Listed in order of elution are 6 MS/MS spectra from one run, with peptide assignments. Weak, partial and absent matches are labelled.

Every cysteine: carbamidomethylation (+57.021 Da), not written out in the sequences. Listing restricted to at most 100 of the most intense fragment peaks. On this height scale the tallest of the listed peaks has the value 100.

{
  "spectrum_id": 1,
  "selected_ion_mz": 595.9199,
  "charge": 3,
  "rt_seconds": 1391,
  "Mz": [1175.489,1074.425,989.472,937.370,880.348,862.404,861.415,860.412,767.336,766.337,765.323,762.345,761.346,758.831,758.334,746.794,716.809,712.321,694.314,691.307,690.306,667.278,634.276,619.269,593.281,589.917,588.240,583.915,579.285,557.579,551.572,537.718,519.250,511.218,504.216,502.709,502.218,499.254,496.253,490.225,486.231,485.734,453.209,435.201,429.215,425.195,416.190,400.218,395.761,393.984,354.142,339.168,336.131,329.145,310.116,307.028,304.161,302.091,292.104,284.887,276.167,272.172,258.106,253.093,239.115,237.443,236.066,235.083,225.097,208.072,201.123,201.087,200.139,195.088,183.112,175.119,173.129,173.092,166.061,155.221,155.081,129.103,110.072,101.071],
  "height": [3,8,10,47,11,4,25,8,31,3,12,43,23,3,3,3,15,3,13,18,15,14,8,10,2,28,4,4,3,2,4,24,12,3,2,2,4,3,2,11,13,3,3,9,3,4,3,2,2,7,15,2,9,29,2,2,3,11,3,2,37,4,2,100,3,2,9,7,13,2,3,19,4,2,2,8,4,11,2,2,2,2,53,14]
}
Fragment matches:
175.119	y1
276.167	y2
519.250	y4
634.276	y5
765.323	y6
880.348	y7
937.370	y8
1074.425	y9
537.718	y9²⁺
1175.489	y10
588.240	y10²⁺
667.278	y12²⁺
716.809	y13²⁺
767.336	y14²⁺
557.579	y15³⁺
253.093	b2
354.142	b3
453.209	b4
712.321	b7
425.195	b8²⁺
511.218	b10²⁺
502.218	y4-NH3
758.334	y14-H2O²⁺
758.831	y14-NH3²⁺
235.083	b2-H2O
336.131	b3-H2O
435.201	b4-H2O
694.314	b7-H2O
416.190	b8-H2O²⁺
746.794	b14-H2O²⁺
225.097	a2
589.917	prec-H2O³⁺
155.081	int(AT-H2O)
173.092	int(AT)
173.129	int(TV-CO)
183.112	int(TV-H2O)
195.088	int(HG)
201.123	int(TV)
239.115	int(HT)
310.116	int(HGD)
101.071	imm. Q
110.072	imm. H
Best match: DHTVSATHGDMDQN(+0.98)TR
Match confidence: very high
Other contenders: n/a

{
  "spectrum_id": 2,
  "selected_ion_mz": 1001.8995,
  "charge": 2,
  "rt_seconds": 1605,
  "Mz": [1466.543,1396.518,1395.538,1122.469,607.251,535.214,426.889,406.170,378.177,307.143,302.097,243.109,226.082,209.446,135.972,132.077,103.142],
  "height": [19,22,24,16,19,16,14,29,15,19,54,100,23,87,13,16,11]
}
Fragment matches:
307.143	y2
378.177	y3
607.251	y5
1395.538	y13
243.109	b2
406.170	b3
535.214	b4
226.082	b2-NH3
Best match: NQYEASGESNNAENDACK at M+2
Match confidence: high
Other contenders: n/a

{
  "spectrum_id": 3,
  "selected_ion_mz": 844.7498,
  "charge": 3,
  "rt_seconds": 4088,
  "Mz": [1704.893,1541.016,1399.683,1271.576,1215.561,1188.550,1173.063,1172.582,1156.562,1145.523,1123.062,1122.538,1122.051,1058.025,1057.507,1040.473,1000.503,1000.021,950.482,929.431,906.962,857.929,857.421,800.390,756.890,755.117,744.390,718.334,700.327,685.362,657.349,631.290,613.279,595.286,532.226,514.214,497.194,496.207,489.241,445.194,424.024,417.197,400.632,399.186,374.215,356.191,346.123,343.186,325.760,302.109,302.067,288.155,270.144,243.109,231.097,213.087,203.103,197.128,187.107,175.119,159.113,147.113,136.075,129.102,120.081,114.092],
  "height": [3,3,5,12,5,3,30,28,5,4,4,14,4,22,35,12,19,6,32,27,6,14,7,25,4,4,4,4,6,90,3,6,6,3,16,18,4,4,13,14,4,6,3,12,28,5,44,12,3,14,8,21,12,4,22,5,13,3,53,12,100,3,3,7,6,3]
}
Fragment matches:
175.119	y1
374.215	y3
489.241	y4
685.362	y6
343.186	y6²⁺
800.390	y7
929.431	y8
1057.507	y9
1156.562	y10
1271.576	y11
1399.683	y12
756.890	y13²⁺
857.421	y15²⁺
906.962	y16²⁺
950.482	y17²⁺
1000.021	y18²⁺
1122.051	y20²⁺
1172.582	y21²⁺
187.107	b2
288.155	b3
417.197	b4
532.226	b5
631.290	b6
718.334	b7
1040.473	y9-NH3
270.144	b3-H2O
399.186	b4-H2O
514.214	b5-H2O
613.279	b6-H2O
700.327	b7-H2O
159.113	a2
197.128	int(PV)
203.103	int(TE-CO)
213.087	int(DP)
231.097	int(TE)
346.123	int(TED)
445.194	int(VTED)
857.929	y15²⁺ isotope
Best match: SVTEDVSVNSLKDVQEDPVDAQR at M+2
Match confidence: very high
Other contenders: n/a

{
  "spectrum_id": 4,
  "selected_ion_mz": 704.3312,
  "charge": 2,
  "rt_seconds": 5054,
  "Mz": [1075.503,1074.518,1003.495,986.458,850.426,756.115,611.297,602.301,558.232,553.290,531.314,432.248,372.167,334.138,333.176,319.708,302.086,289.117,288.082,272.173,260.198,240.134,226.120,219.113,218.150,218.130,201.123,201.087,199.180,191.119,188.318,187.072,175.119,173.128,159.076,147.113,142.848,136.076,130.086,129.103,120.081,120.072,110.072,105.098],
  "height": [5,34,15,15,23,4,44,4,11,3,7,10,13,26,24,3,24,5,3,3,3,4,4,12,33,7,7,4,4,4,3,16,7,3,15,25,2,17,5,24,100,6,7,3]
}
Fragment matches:
147.113	y1
218.150	y2
333.176	y3
432.248	y4
531.314	y5
850.426	y8
1003.495	y9
1074.518	y10
611.297	y11²⁺
187.072	b2
334.138	b3
558.232	b5
129.103	y1-H2O
130.086	y1-NH3
201.123	y2-NH3
986.458	y9-NH3
602.301	y11-H2O²⁺
159.076	a2
191.119	int(AF-CO)
219.113	int(AF)
372.167	int(FAH(+15.99))
110.072	imm. H
120.081	imm. F
Best match: DAFAH(+15.99)FGDVVDAK
Match confidence: high
Other contenders: n/a

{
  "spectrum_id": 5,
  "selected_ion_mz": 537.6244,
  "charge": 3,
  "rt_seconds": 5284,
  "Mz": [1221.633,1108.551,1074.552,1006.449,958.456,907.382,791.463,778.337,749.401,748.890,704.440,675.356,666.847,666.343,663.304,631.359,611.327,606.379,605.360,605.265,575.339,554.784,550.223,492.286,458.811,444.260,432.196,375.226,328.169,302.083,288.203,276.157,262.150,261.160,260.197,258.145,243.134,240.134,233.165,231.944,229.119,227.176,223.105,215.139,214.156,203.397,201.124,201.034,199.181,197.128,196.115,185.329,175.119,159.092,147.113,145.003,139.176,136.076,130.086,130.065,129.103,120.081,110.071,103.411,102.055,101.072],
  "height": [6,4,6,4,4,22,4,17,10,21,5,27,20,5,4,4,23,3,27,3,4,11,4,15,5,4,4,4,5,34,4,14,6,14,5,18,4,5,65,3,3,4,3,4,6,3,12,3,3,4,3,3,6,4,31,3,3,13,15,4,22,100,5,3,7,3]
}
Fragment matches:
147.113	y1
276.157	y2
375.226	y3
575.339	y5
1108.551	y9
554.784	y9²⁺
1221.633	y10
611.327	y10²⁺
675.356	y11²⁺
748.890	y12²⁺
261.160	b2
129.103	y1-H2O
130.086	y1-NH3
258.145	y2-H2O
130.065	y2-NH3²⁺
666.343	y11-H2O²⁺
666.847	y11-NH3²⁺
631.359	b5-H2O
233.165	a2
201.124	int(SL)
229.119	int(VE)
101.072	imm. Q
102.055	imm. E
120.081	imm. F
Best match: LFQLFDRDSLVEK at M+1
Match confidence: very high
Other contenders: n/a

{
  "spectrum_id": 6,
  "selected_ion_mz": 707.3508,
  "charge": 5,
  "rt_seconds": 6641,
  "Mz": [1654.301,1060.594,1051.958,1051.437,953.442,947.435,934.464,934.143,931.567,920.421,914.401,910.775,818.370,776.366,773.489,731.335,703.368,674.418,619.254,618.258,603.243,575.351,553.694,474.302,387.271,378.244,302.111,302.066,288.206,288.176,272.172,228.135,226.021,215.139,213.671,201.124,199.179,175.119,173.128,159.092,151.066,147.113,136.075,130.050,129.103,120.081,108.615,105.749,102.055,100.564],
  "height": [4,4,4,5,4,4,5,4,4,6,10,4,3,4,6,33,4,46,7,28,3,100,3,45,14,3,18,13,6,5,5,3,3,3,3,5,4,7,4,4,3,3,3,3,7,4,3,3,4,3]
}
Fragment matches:
175.119	y1
288.206	y2
387.271	y3
474.302	y4
575.351	y5
288.176	y5²⁺
674.418	y6
773.489	y7
931.567	y9
1060.594	y10
934.143	y24³⁺
618.258	b5
731.335	b6
378.244	y7-H2O²⁺
173.128	int(VT-CO)
201.124	int(VT)
102.055	imm. E
120.081	imm. F
159.092	imm. W
Best match: KNDMELPSSWQQEHDFQKEIESAVVTSVLR at M+2
Match confidence: moderate
Other contenders: n/a

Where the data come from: Sample origin: Arabidopsis thaliana. Atlas of the proteome and phosphoproteome of 30 tissues of Arabidopsis thaliana Col-0, with protein complex profiling by size-exclusion chromatography in leaf, flower and root, and a seed protein chase experiment with cycloheximide or MG132 over 8 to 24 h. Each sample was deeply fractionated offline, so runs are fractions of samples. Experimental condition: strain: Columbia-0; genotype: wild type. The proteins were cleaved with trypsin. Spectra were acquired by HCD fragmentation; the instrument was Q Exactive HF.